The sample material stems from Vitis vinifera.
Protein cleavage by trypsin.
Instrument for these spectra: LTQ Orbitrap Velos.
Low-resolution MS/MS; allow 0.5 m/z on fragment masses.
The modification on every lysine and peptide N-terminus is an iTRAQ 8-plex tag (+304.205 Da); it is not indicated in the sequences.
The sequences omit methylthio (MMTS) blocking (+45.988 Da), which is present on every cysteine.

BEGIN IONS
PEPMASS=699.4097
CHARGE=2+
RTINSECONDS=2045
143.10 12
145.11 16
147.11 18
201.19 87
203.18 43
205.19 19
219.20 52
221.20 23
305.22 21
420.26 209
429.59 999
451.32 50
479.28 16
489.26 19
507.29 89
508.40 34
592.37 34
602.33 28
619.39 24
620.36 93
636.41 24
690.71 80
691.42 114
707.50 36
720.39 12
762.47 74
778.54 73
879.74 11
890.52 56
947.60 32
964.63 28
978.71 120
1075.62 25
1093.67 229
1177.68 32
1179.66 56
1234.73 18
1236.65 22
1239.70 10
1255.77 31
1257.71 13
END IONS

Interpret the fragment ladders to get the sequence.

Precursor neutral mass is 1396.805 Da (m/z 699.4097, charge state 2+).

The y series is read from the C-terminus and starts from water plus a proton (19.018):
y1 451.32: +432.30 = K(+304.21)
y2 508.40: +57.08 = G
y3 636.41: +128.01 = Q
y4 707.50: +71.09 = A
y5 778.54: +71.04 = A
y7 978.71: +200.17 = a gap, perhaps A + E, or L/I + S, or T + V
MH+ exceeds the last y ion by 419.10, corresponding to D with the terminal +304.21

Take a proton (1.007) as the start and read the b series from the N-terminus:
b1 420.26: +419.25 = D with the terminal +304.21
b2 507.29: +87.03 = S
b3 620.36: +113.07 = L/I
b4 691.42: +71.06 = A
b5 762.47: +71.05 = A
b6 890.52: +128.05 = Q
b7 947.60: +57.08 = G
From the last b ion up to MH+ less water: 432.20 = K(+304.21)

Sequence matched: DSLAAQGK (theoretical mass 1396.814 Da). Note that the steps do not separate L from I.

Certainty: secure, 99%
Ion assignments: 420.26: b1 | 978.71: y7 | 691.42: b4 | 620.36: b3 | 507.29: b2 | 762.47: b5 | 778.54: y5 | 890.52: b6 | 451.32: y1 | 707.50: y4 | 592.37: a3 | 508.40: y2 | 947.60: b7 | 602.33: b3-18 | 636.41: y3 | 619.39: y3-17 | 489.26: b2-18 | 479.28: a2